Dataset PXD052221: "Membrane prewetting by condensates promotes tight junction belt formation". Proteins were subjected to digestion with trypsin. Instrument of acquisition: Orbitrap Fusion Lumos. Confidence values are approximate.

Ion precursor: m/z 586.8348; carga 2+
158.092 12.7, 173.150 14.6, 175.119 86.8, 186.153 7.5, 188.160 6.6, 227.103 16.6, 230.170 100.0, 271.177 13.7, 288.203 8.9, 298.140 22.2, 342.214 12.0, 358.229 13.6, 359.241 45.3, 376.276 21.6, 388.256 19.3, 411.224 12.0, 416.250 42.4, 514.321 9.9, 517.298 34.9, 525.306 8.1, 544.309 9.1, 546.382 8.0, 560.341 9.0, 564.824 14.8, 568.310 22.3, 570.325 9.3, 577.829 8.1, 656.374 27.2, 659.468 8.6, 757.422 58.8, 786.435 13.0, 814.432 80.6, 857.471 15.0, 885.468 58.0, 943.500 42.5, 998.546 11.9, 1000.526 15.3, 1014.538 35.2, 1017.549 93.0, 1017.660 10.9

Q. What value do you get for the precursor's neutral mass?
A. Neutral mass = 2 × (m/z − 1.00728) = 1171.655 Da.

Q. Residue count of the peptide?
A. It has 8 residues.

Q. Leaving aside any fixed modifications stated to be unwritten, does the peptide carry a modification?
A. Yes, this peptide has a TMT 6/10/11-plex tag on the N-terminus.

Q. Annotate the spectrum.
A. 175.119 -> y1; 288.203 -> y2; 359.241 -> y3; 656.374 -> y6; 757.422 -> y7; 416.250 -> b1; 517.298 -> b2; 814.432 -> b5; 885.468 -> b6; 998.546 -> b7; 158.092 -> y1-NH3; 271.177 -> y2-NH3; 342.214 -> y3-NH3; 568.310 -> y5-NH3; 570.325 -> b3-H2O; 388.256 -> a1; 560.341 -> a3; 786.435 -> a5; 857.471 -> a6; 577.829 -> precursor-H2O²⁺; 227.103 -> PE internal; 298.140 -> APE internal; 411.224 -> PEAL internal; 230.170 -> whole tag

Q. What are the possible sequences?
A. [TMT6plex]-WTAPEALR
ID confidence: very likely, 95%

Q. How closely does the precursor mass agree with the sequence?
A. Taking 586.8349 as the calculated m/z, the error equals -0.2 ppm.

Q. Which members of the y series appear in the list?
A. y1, y2, y3, y6 and y7.

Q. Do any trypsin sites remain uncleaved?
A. Missed cleavages: none.